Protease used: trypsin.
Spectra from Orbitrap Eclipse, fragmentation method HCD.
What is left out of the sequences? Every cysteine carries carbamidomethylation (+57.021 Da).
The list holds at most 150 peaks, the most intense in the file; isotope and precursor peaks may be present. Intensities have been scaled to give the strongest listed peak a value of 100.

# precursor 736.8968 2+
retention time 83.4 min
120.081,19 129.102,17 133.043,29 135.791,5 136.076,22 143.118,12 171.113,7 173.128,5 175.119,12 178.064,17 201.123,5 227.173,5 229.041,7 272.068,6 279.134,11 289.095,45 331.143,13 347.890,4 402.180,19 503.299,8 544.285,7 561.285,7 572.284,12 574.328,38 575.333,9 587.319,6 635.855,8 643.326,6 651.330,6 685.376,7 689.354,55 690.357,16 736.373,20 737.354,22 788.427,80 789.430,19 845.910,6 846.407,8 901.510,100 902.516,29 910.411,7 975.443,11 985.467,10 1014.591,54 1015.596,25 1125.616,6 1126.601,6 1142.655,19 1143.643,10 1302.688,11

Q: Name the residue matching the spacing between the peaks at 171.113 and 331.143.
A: Taking the difference yields 160.030, in agreement with cysteine (C) with carbamidomethylation, residue mass 160.031.

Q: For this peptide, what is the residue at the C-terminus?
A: Arginine [R].

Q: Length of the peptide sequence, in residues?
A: The peptide is 14 residues long.

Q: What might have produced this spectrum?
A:
#1 AVCQLLVDAGASLR | 99%

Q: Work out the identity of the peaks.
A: [(133.043, "imm(C(cam))"), (143.118, "a_2"), (171.113, "b_2"), (173.128, "internal SL-CO"), (175.119, "y_1"), (201.123, "internal SL"), (227.173, "internal LL"), (289.095, "internal CQ"), (331.143, "b_3"), (402.180, "internal CQL"), (503.299, "y_5"), (572.284, "b_5"), (574.328, "y_6"), (575.333, "y_6 13C"), (643.326, "y_12-NH3++"), (685.376, "b_6"), (689.354, "y_7"), (690.357, "y_7 13C"), (788.427, "y_8"), (789.430, "y_8 13C"), (901.510, "y_9"), (902.516, "y_9 13C"), (1014.591, "y_10"), (1015.596, "y_10 13C"), (1125.616, "y_11-NH3"), (1142.655, "y_11"), (1302.688, "y_12")]

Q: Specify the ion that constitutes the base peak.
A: The m/z 901.510 peak is y_9, meaning the last 9 residues (LVDAGASLR), charge 1+.